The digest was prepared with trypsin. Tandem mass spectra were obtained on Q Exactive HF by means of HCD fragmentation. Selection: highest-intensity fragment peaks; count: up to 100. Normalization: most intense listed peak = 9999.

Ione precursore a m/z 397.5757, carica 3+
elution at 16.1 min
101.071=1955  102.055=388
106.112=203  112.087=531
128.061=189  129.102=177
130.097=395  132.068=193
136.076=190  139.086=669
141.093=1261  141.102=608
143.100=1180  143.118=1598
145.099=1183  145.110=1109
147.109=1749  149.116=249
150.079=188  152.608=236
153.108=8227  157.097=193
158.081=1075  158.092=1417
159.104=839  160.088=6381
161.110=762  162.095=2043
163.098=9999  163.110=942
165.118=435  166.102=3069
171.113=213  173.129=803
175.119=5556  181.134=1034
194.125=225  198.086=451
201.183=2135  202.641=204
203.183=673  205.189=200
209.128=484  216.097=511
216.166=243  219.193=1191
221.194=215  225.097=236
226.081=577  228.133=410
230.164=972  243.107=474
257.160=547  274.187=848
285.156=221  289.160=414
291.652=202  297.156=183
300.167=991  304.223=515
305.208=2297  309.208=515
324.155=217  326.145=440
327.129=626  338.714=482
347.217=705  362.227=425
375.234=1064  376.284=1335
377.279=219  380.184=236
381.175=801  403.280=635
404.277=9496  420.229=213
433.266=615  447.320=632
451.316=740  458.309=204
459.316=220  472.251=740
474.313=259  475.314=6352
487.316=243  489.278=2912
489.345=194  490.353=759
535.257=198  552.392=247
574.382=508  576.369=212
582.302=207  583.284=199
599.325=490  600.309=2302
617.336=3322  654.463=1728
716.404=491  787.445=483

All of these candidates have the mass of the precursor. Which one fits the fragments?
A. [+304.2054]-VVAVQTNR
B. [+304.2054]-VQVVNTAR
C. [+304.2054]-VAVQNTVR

C
For the b and y ions, the match counts are 6 for A, 3 for B and 10 for C.

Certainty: 99%
Fragment ions: immonium Q 101.071 | immonium R-NH3 112.087 | y1-NH3 158.092 | y1 175.119 | y2-NH3 257.160 | y2 274.187 | y5-H2O++ 300.167 | y3 375.234 | a1 376.284 | b1 404.277 | a2 447.320 | y4-NH3 472.251 | b2 475.314 | y4 489.278 | b3 574.382 | y5-H2O 599.325 | y5-NH3 600.309 | y5 617.336 | y6 716.404 | y7 787.445